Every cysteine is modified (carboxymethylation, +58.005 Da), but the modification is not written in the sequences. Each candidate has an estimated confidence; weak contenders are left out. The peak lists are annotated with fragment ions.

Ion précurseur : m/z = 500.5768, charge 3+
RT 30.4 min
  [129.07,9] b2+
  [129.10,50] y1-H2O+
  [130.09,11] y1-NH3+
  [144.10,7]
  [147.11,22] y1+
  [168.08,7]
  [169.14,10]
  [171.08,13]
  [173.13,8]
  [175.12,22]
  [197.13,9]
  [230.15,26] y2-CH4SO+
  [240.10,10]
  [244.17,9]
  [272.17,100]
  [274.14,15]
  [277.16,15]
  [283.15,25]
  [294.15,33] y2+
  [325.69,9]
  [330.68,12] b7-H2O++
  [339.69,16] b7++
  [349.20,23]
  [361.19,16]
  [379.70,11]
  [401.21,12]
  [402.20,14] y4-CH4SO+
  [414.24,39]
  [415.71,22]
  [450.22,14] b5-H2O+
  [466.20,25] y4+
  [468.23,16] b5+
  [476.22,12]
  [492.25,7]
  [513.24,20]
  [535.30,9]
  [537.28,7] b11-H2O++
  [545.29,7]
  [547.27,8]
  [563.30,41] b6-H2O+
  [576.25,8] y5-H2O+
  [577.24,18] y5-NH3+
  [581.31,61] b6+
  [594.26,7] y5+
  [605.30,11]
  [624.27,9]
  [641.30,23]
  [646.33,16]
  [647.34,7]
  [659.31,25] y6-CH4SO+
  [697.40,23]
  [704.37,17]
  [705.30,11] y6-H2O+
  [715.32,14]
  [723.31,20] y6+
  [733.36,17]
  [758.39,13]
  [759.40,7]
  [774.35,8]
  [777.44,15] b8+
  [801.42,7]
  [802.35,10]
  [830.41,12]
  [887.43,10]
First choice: AGTHTLPVEQGDM(ox)K
How sure: confident
Modified residues: oxidation on M13
Chemical formula: C62H102N18O23S
Monoisotopic mass: 1498.7086 Da
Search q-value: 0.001
Observed mass: 1498.709 Da
Residues whose order the peaks leave open: A1-G2, T3-T5, G11-D12

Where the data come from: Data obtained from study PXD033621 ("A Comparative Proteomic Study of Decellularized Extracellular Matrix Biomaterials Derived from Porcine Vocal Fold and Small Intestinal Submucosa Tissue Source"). Taxon: Sus scrofa. Conditions of this sample: material: small intestinal submucosa; treatment: decellularized (commercial). The peptides result from digestion with trypsin. Instrument = Orbitrap Fusion.